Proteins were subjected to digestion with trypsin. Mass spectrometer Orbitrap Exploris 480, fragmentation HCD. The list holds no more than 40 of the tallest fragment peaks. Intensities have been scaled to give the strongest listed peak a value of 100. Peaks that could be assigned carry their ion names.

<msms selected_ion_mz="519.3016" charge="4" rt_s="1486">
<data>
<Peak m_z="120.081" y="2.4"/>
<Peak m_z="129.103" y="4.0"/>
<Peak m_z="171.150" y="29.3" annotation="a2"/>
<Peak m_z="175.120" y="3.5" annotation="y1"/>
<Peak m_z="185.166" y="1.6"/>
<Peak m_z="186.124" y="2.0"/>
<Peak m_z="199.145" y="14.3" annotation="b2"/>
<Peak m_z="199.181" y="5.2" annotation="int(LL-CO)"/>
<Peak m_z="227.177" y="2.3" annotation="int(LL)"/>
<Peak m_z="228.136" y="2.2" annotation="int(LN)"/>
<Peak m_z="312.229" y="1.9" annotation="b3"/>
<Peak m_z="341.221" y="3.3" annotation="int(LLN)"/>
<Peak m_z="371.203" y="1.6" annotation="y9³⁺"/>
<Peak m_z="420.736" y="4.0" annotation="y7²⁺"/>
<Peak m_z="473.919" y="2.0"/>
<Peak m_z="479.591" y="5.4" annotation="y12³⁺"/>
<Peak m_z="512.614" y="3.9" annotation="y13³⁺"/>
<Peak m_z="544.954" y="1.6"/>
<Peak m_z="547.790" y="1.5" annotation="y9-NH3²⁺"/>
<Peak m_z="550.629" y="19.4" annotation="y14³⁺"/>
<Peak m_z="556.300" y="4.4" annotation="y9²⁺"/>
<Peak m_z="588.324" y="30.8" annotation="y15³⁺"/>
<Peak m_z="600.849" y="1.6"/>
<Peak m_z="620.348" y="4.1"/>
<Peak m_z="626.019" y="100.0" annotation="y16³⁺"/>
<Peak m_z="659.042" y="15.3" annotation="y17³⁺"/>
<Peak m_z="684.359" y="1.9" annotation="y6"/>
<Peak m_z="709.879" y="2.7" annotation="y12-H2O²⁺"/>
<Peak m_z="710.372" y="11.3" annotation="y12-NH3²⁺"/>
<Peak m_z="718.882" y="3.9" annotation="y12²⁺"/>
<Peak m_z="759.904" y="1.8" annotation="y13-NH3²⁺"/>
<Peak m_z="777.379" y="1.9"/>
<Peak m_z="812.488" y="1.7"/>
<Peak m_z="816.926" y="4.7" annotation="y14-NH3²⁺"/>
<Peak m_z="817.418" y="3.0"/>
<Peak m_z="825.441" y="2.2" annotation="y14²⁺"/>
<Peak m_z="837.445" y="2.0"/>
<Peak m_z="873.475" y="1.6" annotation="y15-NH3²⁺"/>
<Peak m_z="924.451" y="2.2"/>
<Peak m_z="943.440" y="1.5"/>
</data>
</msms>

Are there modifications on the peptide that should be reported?
No, none.

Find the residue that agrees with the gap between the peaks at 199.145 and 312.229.
The spacing comes out at 113.084. That corresponds to leucine or isoleucine (L/I), residue mass 113.084.

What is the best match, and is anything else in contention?
VVLLNVPIDRDRVHAAMR (very strong)

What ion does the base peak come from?
Peak m/z 626.019 -> y16³⁺: the last 16 residues (LLNVPIDRDRVHAAMR), charge 3+.

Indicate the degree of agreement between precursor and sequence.
Calculated m/z 519.2980 implies an error of +6.9 ppm.

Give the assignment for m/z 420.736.
The signal at m/z 420.736 corresponds to y7²⁺, namely the last 7 residues (RVHAAMR), charge 2+.